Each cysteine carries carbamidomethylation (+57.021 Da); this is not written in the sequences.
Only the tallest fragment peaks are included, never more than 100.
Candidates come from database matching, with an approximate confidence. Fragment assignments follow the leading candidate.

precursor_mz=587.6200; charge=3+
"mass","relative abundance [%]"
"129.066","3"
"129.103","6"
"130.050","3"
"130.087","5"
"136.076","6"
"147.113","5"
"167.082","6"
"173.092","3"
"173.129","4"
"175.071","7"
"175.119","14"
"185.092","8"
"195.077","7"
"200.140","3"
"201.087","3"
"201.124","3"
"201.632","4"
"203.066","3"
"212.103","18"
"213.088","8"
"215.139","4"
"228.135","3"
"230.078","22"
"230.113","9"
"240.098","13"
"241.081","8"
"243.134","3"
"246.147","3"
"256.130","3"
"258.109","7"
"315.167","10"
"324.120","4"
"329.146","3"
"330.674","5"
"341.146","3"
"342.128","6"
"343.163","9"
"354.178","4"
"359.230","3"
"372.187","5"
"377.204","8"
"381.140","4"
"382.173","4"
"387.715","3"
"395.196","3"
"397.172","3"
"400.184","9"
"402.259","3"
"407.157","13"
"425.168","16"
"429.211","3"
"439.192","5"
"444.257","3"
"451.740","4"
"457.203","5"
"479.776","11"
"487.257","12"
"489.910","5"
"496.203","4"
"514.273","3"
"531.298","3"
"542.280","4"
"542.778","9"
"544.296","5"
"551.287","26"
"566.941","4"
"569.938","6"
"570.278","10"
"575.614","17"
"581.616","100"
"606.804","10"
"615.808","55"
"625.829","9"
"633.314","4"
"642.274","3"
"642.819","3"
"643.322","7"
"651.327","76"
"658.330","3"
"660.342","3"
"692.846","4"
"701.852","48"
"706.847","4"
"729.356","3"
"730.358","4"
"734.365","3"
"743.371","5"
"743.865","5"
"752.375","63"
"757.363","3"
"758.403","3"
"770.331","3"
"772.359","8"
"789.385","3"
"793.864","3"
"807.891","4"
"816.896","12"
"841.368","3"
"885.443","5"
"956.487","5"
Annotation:
175.119 → y1
402.259 → y3
201.632 → y3(2+)
531.298 → y4
660.342 → y5
330.674 → y5(2+)
789.385 → y6
395.196 → y6(2+)
451.740 → y7(2+)
487.257 → y8(2+)
551.287 → y9(2+)
615.808 → y10(2+)
651.327 → y11(2+)
701.852 → y12(2+)
752.375 → y13(2+)
816.896 → y14(2+)
258.109 → b2
793.864 → b14(2+)
514.273 → y4-NH3
643.322 → y5-NH3
772.359 → y6-NH3
885.443 → y7-NH3
956.487 → y8-NH3
542.280 → y9-H2O(2+)
542.778 → y9-NH3(2+)
606.804 → y10-H2O(2+)
642.819 → y11-NH3(2+)
692.846 → y12-H2O(2+)
743.371 → y13-H2O(2+)
743.865 → y13-NH3(2+)
807.891 → y14-H2O(2+)
240.098 → b2-H2O
241.081 → b2-NH3
341.146 → b3-H2O
342.128 → b3-NH3
642.274 → b6-H2O
770.331 → b7-H2O
841.368 → b8-H2O
230.113 → a2
581.616 → prec-H2O(3+)
173.092 → int(TA)
201.087 → int(AE)
215.139 → int(LE-CO)
243.134 → int(LE)
329.146 → int(AEQ)
400.184 → int(AEQA)
Leading candidate: QETTAEQALEEEARR (99%)
Mods: none; Precursor mass error: +2.6 ppm; Explained intensity: 65%; From protein: Rab11 family-interacting protein 4 (RAB11FIP4, Q86YS3); Residues: 389-403; Species: Homo sapiens; Stretches of unproven order: A13-R14

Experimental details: Taxon: Homo sapiens. Which fragmentation method? HCD.